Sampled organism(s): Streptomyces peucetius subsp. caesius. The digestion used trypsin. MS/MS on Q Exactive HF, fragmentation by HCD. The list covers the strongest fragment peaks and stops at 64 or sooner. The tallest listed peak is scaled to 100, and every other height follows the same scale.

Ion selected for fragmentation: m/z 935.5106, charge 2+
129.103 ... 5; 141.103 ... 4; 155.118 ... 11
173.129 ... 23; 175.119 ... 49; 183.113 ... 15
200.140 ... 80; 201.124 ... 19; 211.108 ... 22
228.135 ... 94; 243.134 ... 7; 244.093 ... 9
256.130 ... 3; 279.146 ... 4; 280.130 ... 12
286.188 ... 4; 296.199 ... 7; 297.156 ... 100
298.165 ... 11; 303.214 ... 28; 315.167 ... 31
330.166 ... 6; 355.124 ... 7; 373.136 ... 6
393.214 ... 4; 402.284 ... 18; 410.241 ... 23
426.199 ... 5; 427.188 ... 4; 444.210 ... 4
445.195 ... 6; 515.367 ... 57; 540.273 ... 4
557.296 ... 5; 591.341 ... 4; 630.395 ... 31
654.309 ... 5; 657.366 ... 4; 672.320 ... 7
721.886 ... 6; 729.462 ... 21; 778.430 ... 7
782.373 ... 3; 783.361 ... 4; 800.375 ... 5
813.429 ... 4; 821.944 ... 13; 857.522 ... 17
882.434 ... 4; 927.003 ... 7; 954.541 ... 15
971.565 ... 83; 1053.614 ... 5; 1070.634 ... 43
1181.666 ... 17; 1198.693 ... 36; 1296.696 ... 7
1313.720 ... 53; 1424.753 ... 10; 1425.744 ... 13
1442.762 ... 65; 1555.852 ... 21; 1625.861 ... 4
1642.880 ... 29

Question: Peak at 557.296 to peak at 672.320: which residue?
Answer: A residue mass of 115.027, that of aspartate (D), matches the observed gap of 115.024.

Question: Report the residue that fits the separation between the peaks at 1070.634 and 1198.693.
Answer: The two peaks differ by 128.059; this matches glutamine (Q), residue mass 128.059.

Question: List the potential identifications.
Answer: NLSIEDQVNQVDLVKR
Probability correct: 0.99

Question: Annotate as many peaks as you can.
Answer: y(1) 175.119, y(2) 303.214, y(3) 402.284, y(4) 515.367, y(5) 630.395, y(6) 729.462, y(7) 857.522, y(8) 971.565, y(9) 1070.634, y(10) 1198.693, y(11) 1313.720, y(11)²⁺ 657.366, y(12) 1442.762, y(12)²⁺ 721.886, y(13) 1555.852, y(13)²⁺ 778.430, y(14) 1642.880, y(14)²⁺ 821.944, b(2) 228.135, b(3) 315.167, b(5) 557.296, b(6) 672.320, b(7) 800.375, y(2)-NH3 286.188, y(8)-NH3 954.541, y(9)-NH3 1053.614, y(10)-NH3 1181.666, y(10)-NH3²⁺ 591.341, y(11)-NH3 1296.696, y(12)-H2O 1424.753, y(12)-NH3 1425.744, y(14)-NH3 1625.861, y(14)-NH3²⁺ 813.429, b(2)-NH3 211.108, b(3)-H2O 297.156, b(4)-H2O 410.241, b(6)-H2O 654.309, b(7)-H2O 782.373, b(7)-NH3 783.361, a(2) 200.140, int. LS-CO 173.129, int. LS-H2O 183.113, int. LS 201.124, int. IE 243.134, int. DQ 244.093, int. SIE 330.166, int. EDQ-H2O 355.124, int. EDQ 373.136, int. SIED 445.195

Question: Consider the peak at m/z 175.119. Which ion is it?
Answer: m/z 175.119 is due to y(1), that is, the last residue (R), charge 1+.

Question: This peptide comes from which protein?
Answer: Inosine-5'-monophosphate dehydrogenase (guaB, A0ABY6IA49), residues 80 to 95.